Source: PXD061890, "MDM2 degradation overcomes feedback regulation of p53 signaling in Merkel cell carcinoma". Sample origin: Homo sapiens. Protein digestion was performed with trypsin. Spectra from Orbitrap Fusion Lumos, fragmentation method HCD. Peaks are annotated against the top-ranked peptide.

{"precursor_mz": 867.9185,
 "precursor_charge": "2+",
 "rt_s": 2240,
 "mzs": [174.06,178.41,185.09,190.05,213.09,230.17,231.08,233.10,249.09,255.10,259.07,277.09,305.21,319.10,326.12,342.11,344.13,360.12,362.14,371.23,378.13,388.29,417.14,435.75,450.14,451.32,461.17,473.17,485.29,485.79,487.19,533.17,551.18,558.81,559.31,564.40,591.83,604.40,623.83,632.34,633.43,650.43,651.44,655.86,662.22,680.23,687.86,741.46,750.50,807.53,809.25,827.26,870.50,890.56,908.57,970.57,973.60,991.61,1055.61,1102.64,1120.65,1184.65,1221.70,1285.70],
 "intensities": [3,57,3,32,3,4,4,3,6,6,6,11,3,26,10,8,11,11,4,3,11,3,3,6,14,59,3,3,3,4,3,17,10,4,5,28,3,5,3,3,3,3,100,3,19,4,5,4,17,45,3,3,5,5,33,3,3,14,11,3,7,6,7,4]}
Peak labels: 451.32 [y1]; 564.40 [y2]; 651.44 [y3]; 750.50 [y4]; 807.53 [y5]; 908.57 [y6]; 1055.61 [y7]; 1184.65 [y8]; 1285.70 [y9]; 190.05 [b1]; 319.10 [b2]; 450.14 [b3]; 551.18 [b4]; 680.23 [b5]; 827.26 [b6]; 633.43 [y3-H2O]; 890.56 [y6-H2O]; 991.61 [y7-CH4SO]; 1120.65 [y8-CH4SO]; 1221.70 [y9-CH4SO]; 255.10 [b2-CH4SO]; 487.19 [b4-CH4SO]; 533.17 [b4-H2O]; 662.22 [b5-H2O]; 809.25 [b6-H2O]; 231.08 [internal M(+15.99)T-H2O]; 233.10 [internal MT]; 249.09 [internal M(+15.99)T]; 259.07 [internal EM(+15.99)-H2O]; 277.09 [internal EM(+15.99)]; 344.13 [internal EMT-H2O]; 360.12 [internal TEM(+15.99)-H2O]; 362.14 [internal EMT]; 378.13 [internal TEM(+15.99)]; 305.21 [whole tag]
Peptide: (+42.01)-M(+15.99)EMTEM(+15.99)TGVSLK(+304.21)
Estimated confidence: 99%
Modified residues: acetylation on the N-terminus, oxidation on M1, oxidation on M6 and a TMTpro tag on K12
Formula: C65[13C]7H124N14[15N]2O26S3
Calculated monoisotopic mass: 1733.8210 Da
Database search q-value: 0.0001
From protein: Pseudouridylate synthase 7 homolog (PUS7, Q96PZ0)
Neutral mass: 1733.822 Da
Order not shown by the fragments: none